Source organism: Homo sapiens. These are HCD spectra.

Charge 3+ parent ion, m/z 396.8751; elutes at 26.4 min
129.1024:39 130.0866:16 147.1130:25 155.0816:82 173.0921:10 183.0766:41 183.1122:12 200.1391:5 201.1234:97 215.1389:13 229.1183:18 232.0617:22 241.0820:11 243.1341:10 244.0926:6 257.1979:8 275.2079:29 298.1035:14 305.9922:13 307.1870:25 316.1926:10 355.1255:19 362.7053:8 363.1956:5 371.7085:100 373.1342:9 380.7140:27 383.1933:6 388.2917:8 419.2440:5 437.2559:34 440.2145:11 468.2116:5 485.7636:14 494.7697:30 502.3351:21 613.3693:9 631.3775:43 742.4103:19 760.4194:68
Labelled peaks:
129.10: y1-H2O
130.09: y1-NH3
147.11: y1
173.09: a2
183.08: b2-H2O
201.12: int. DL-CO
215.14: int. LE-CO
229.12: int. DL
243.13: int. LE
244.09: int. EN
257.20: y2-H2O
275.21: y2
298.10: b3-H2O
307.19: y5-H2O(2+)
316.19: y5(2+)
355.13: int. EEN-H2O
371.71: y6-H2O(2+)
373.13: int. EEN
380.71: y6(2+)
388.29: y3
437.26: y7(2+)
485.76: y8-H2O(2+)
494.77: y8(2+)
502.34: y4
613.37: y5-H2O
631.38: y5
742.41: y6-H2O
760.42: y6
Candidate: EADLEENIKK
Probability: 99%
Other contenders: -
Calculated monoisotopic mass: 1187.6034 Da | Precursor mass error: +0.1 ppm | Backbone bonds with an ion: 8 of 9 | Source protein: CCN family member 2 (CCN2, P29279) | Taxon: Homo sapiens | Neutral mass: 1187.603 Da | Order not shown by the fragments: E1-A2